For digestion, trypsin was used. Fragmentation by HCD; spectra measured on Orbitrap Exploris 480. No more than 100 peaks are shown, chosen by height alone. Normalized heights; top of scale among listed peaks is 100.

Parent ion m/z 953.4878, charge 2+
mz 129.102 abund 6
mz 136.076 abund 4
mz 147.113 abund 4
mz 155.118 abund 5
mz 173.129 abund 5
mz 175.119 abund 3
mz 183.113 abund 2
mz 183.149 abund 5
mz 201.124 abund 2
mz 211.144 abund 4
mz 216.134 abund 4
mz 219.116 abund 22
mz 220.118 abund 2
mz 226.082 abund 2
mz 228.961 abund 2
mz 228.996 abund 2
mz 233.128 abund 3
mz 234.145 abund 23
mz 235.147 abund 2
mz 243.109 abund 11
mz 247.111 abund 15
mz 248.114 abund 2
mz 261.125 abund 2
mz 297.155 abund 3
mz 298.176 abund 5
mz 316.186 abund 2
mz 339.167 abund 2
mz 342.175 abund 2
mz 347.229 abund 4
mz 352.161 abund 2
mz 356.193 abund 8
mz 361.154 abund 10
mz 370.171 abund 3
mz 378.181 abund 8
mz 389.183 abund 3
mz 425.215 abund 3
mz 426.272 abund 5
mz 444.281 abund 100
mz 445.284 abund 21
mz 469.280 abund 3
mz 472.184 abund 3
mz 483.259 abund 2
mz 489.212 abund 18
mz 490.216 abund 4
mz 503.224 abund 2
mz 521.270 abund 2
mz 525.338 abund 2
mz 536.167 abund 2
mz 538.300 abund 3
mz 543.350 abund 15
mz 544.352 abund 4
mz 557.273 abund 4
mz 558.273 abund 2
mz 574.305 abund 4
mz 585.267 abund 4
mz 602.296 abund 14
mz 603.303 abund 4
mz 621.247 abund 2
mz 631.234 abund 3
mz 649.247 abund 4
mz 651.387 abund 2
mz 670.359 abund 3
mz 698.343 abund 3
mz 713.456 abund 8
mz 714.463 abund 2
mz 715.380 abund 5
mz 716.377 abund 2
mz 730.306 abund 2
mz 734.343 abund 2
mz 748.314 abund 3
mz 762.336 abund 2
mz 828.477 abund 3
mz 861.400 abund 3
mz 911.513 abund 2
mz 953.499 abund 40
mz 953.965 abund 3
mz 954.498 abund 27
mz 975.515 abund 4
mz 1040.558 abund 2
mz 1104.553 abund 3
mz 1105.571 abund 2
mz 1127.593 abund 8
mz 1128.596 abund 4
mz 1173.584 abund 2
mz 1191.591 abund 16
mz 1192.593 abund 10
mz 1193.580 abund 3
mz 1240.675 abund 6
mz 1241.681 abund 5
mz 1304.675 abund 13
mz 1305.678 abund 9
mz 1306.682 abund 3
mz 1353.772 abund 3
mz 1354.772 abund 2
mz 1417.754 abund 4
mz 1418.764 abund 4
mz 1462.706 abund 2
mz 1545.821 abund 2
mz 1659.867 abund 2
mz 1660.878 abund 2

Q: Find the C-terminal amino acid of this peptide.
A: Residue: lysine (K).

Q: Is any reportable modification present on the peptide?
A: Yes, it carries oxidation on M1 and oxidation on M9.

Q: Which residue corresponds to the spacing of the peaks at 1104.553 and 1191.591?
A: Taking the difference yields 87.038, in agreement with serine (S), residue mass 87.032.

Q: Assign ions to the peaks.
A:
* 147.113 = y1 +K
* 234.145 = y2 +S
* 347.229 = y3 +L
* 444.281 = y4 +P
* 543.350 = y5 +V
* 713.456 = y7 +GI
* 828.477 = y8 +D
* 975.515 = y9 +M(ox)
* 1104.553 = y10 +E
* 1191.591 = y11 +S
* 1304.675 = y12 +L
* 1417.754 = y13 +L
* 1545.821 = y14 +Q
* 1659.867 = y15 +N
* 247.111 = b2 +M(ox)V
* 361.154 = b3 +N
* 489.212 = b4 +Q
* 602.296 = b5 +L
* 715.380 = b6 +L
* 129.102 = y1-H2O
* 216.134 = y2-H2O
* 426.272 = y4-H2O
* 525.338 = y5-H2O
* 911.513 = y9-CH4SO
* 1040.558 = y10-CH4SO
* 1127.593 = y11-CH4SO
* 1173.584 = y11-H2O
* 1240.675 = y12-CH4SO
* 183.113 = b2-CH4SO
* 297.155 = b3-CH4SO
* 425.215 = b4-CH4SO
* 472.184 = b4-NH3
* 538.300 = b5-CH4SO
* 585.267 = b5-NH3
* 219.116 = a2
* 574.305 = a5
* 173.129 = internal LS-CO
* 183.149 = internal PL-CO
* 201.124 = internal LS
* 211.144 = internal PL
* 243.109 = internal NQ
* 298.176 = internal PLS
* 342.175 = internal VNQ
* 356.193 = internal NQL
* 469.280 = internal NQLL
* 220.118 = a2 M+1
* 235.147 = y2 M+1
* 248.114 = b2 M+1
* 445.284 = y4 M+1
* 490.216 = b4 M+1
* 544.352 = y5 M+1
* 603.303 = b5 M+1
* 714.463 = y7 M+1
* 716.377 = b6 M+1
* 1128.596 = y11-CH4SO M+1
* 1192.593 = y11 M+1
* 1241.681 = y12-CH4SO M+1
* 1305.678 = y12 M+1
* 1306.682 = y12 M+2
* 1418.764 = y13 M+1
* 1660.878 = y15 M+1

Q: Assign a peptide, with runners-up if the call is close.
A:
1. M(ox)VNQLLSEM(ox)DGIVPLSK (very high, 99%)

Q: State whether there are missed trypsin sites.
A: Count: 0.

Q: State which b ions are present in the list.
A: b2, b3, b4, b5 and b6.